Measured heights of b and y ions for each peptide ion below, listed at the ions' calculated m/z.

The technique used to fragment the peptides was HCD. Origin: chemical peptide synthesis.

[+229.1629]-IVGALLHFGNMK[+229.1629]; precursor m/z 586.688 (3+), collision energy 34
343.2543 140 b1
376.2757 310 y1
413.2281 40 y5^2
442.3227 80 b2
467.3078 999 b7^2
481.7576 569 y6^2
499.3441 70 b3
507.3162 180 y2
538.2996 40 y7^2
540.8420 180 b8^2
569.3527 120 b9^2
570.3813 400 b4
594.8417 10 y8^2
621.3591 170 y3
626.3742 80 b10^2
658.8710 10 y10^2
678.3806 799 y4
683.4653 659 b5
691.8944 20 b11^2
708.4052 20 y11^2
796.5494 759 b6
825.4490 549 y5
933.6083 20 b7
962.5079 60 y6

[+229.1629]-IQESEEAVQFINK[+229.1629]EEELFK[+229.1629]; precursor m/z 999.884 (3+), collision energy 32
343.2543 999 b1
376.2757 999 y1
471.3128 666 b2
523.3442 333 y2
600.3555 333 b3
636.4282 666 y3
747.9321 666 y8^2
765.4708 333 y4
804.4741 333 y9^2
878.0083 333 y10^2
894.5134 333 y5
942.0376 333 y11^2
945.4727 333 b6
988.0486 333 b13^2
1016.5098 666 b7
1023.5560 333 y6
1115.5781 333 b8
1181.6125 333 b16^2
1199.6489 333 y16^2
1328.1996 333 y18^2

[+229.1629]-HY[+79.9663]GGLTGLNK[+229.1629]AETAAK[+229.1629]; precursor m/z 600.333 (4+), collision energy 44
184.1182 20 b1^2
305.6330 270 b2^2
334.1438 789 b3^2
362.6545 999 b4^2
367.2291 569 b1
376.2757 599 y1
419.1965 110 b5^2
447.3128 519 y2
469.7204 50 b6^2
498.2311 160 b7^2
518.3500 310 y3
588.8713 110 y7^2
610.2588 100 b2
619.3976 290 y4
645.8927 170 y8^2
667.2803 130 b3
702.4348 50 y9^2
724.3017 599 b4
730.9455 100 y10^2
748.4402 90 y5
781.4693 70 y11^2
819.4774 80 y6
837.3857 100 b5
995.4549 20 b7

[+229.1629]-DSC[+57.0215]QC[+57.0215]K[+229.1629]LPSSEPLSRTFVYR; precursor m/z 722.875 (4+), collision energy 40
175.1190 999 y1
338.1823 110 y2
345.1971 450 b1
421.2376 30 y6^2
432.2292 160 b2
437.2507 150 y3
464.7536 50 y7^2
521.2957 20 y8^2
569.8220 639 y9^2
584.3191 110 y4
592.2598 170 b3
619.3071 509 b6^2
634.3433 20 y10^2
670.3842 20 y15^3
675.8491 300 b7^2
677.8593 20 y11^2
685.3668 180 y5
720.3184 140 b4
724.3755 20 b8^2
735.3783 20 b15^3
766.4139 10 y17^3
767.8915 50 b9^2
769.9017 180 y13^2
811.4075 40 b10^2
818.0837 20 b17^3
826.4437 50 y14^2
848.7682 40 y19^3
851.1065 10 b18^3
875.9288 100 b11^2
880.3491 80 b5
905.4609 60 b19^3
928.4999 10 y7
1138.6367 20 y9
1237.6069 10 b6

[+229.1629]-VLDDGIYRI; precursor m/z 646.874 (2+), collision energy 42
132.1019 43 y1
288.2030 129 y2
329.2386 687 b1
442.3227 258 b2
451.2664 75 y3
557.3496 569 b3
564.3504 21 y4
581.3269 86 b8^2
621.3719 999 y5
672.3766 644 b4
729.3980 902 b5
736.3988 354 y6
842.4821 311 b6
851.4258 236 y7
964.5098 107 y8
1005.5454 97 b7

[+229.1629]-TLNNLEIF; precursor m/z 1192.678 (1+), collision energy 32
331.2179 250 b1
444.3019 240 b2
558.3448 290 b3
672.3878 539 b4
785.4719 420 b5
914.5145 999 b6
1027.5985 300 b7

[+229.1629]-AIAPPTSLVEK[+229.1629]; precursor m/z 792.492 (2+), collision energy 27
301.2073 220 b1
376.2757 140 y1
414.2914 450 b2
485.3285 999 b3
505.3183 100 y2
550.3317 370 y8^2
582.3813 30 b4
585.8502 20 y9^2
604.3867 50 y3
717.4708 30 y4
780.4817 20 b6
804.5028 30 y5
867.5137 20 b7
980.5978 20 b8
1002.6033 80 y7
1079.6663 30 b9
1099.6560 669 y8
1170.6931 200 y9
1208.7089 40 b10
1283.7772 70 y10

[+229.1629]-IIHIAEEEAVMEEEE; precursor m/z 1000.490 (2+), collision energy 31
148.0604 40 y1
277.1030 20 y2
343.2543 20 b1
406.1456 10 y3
456.3383 30 b2
518.3054 100 b7^2
582.8267 400 b8^2
593.3973 80 b3
618.3453 999 b9^2
666.2287 20 y5
667.8795 270 b10^2
706.4813 80 b4
733.3997 40 b11^2
777.5184 50 b5
797.9210 70 b12^2
862.4423 50 b13^2
906.5610 30 b6
926.9636 20 b14^2
1035.6036 30 b7
1164.6462 60 b8
1235.6833 80 b9
1334.7517 70 b10

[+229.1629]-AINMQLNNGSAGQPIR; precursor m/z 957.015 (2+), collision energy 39
175.1190 390 y1
301.2073 999 b1
385.2558 200 y3
414.2914 420 b2
528.3343 470 b3
570.3358 130 y5
659.3748 240 b4
785.4265 130 y8
787.4333 420 b5
899.4694 110 y9
900.5175 180 b6
1013.5123 220 y10
1014.5604 150 b7
1126.5963 180 y11
1254.6549 190 y12
1385.6954 110 y13
1499.7383 280 y14
1612.8224 140 y15

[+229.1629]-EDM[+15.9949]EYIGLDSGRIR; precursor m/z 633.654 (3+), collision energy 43
175.1190 440 y1
222.6557 20 y3^2
251.1664 60 y4^2
288.2030 140 y2
294.6824 999 y5^2
352.1959 50 y6^2
359.2128 200 b1
408.7379 40 y7^2
437.2487 100 y8^2
444.3041 20 y3
474.2397 709 b2
493.7907 60 y9^2
501.3256 30 y4
575.3224 80 y10^2
588.3576 230 y5
621.2751 120 b3
639.8437 30 y11^2
703.3846 70 y6
750.3177 190 b4
816.4686 20 y7
873.4901 110 y8
913.3810 40 b5
986.5742 20 y9

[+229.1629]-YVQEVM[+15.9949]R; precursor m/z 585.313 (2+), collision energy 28
175.1190 769 y1
393.2336 569 b1
421.2228 689 y3
492.3019 410 b2
620.3605 240 b3
678.3239 190 y5
749.4031 999 b4
777.3923 250 y6
848.4716 539 b5
995.5070 190 b6

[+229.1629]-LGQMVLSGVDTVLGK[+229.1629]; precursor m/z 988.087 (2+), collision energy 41
343.2543 380 b1
376.2757 330 y1
400.2757 330 b2
433.2972 699 y2
528.3343 999 b3
546.3813 519 y3
645.4497 150 y4
659.3748 979 b4
746.4974 330 y5
758.4432 759 b5
861.5243 140 y6
871.5273 380 b6
958.5593 180 b7
960.5927 40 y7
1015.5807 170 b8
1017.6142 120 y8
1104.6462 160 y9
1114.6492 90 b9
1217.7302 120 y10
1229.6761 200 b10
1316.7987 40 y11
1330.7238 90 b11
1429.7922 40 b12
1447.8391 20 y12
1542.8763 20 b13
1632.9192 10 y14

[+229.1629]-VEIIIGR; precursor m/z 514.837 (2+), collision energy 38
175.1190 708 y1
232.1404 125 y2
329.2386 250 b1
345.2245 125 y3
458.2812 541 b2
571.3653 999 b3
684.4493 708 b4
700.4352 291 y6
797.5334 166 b5
854.5549 125 b6

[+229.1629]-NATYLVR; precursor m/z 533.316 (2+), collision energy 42
175.1190 999 y1
274.1874 70 y2
344.2131 220 b1
415.2502 200 b2
516.2979 569 b3
550.3348 70 y4
651.3824 200 y5
679.3613 729 b4
722.4196 90 y6
792.4453 320 b5